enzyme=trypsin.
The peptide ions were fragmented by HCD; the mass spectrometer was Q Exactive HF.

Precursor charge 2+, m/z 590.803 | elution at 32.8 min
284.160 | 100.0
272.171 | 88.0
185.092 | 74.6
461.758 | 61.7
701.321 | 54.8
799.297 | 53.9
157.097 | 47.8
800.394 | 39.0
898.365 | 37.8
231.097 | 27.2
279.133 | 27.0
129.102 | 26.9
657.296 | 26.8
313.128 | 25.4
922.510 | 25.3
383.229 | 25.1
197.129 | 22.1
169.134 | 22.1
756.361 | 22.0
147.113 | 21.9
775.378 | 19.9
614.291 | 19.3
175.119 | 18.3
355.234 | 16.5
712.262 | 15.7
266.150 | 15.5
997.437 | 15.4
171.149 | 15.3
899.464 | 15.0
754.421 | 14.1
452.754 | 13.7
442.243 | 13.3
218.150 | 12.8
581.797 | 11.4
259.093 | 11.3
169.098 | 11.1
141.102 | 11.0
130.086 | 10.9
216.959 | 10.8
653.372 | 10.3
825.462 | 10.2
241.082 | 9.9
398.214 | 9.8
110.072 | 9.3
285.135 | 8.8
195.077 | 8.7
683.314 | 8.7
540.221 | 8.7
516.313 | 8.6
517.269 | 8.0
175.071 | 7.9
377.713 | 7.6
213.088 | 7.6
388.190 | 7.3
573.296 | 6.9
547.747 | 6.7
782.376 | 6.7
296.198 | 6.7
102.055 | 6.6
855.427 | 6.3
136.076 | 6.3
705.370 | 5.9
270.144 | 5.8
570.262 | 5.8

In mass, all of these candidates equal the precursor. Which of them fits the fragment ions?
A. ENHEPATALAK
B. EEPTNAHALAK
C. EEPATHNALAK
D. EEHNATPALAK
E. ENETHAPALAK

EEPATHNALAK, labeled C. For the b and y ions, the match counts are 2 for A, 6 for B, 10 for C, 5 for D and 2 for E.

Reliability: 99%
Annotated peaks: 102.06 = a_1 | 110.07 = imm(H) | 129.10 = y_1-H2O | 130.09 = y_1-NH3 | 147.11 = y_1 | 218.15 = y_2 | 231.10 = a_2 | 241.08 = b_2-H2O | 259.09 = b_2 | 270.14 = PAT internal | 377.71 = y_7^2 | 452.75 = y_9-H2O^2 | 461.76 = y_9^2 | 516.31 = y_5 | 581.80 = precursor-H2O^2 | 653.37 = y_6 | 754.42 = y_7 | 825.46 = y_8 | 922.51 = y_9